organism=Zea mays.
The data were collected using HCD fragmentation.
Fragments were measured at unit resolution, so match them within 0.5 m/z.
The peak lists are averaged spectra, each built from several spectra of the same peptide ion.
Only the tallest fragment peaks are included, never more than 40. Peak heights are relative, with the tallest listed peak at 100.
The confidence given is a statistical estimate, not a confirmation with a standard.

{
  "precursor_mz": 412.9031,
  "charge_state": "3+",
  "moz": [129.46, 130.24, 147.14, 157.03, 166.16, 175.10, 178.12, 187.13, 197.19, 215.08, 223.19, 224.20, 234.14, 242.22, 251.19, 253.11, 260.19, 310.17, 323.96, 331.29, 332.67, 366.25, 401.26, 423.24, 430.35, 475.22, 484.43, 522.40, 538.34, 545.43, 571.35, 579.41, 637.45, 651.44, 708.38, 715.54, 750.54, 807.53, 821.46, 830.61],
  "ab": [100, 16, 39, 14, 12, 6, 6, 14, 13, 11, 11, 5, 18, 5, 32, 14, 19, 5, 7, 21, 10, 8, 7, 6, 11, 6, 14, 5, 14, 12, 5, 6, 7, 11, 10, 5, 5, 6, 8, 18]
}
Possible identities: {"GVLHDGLDVAIK": "very strong, 99%"}
Elemental formula: C55H93N15O17 | Matched intensity: 34% | Cleavages seen: 10 of 11 | Order not shown by the fragments: G1-V2
Fragment ions: 147.14 (y_1), 157.03 (b_2), 166.16 (y_3²⁺), 260.19 (y_2), 331.29 (y_3), 430.35 (y_4), 484.43 (y_9²⁺), 522.40 (b_5), 545.43 (y_5), 579.41 (b_6), 715.54 (y_7), 807.53 (b_8), 830.61 (y_8)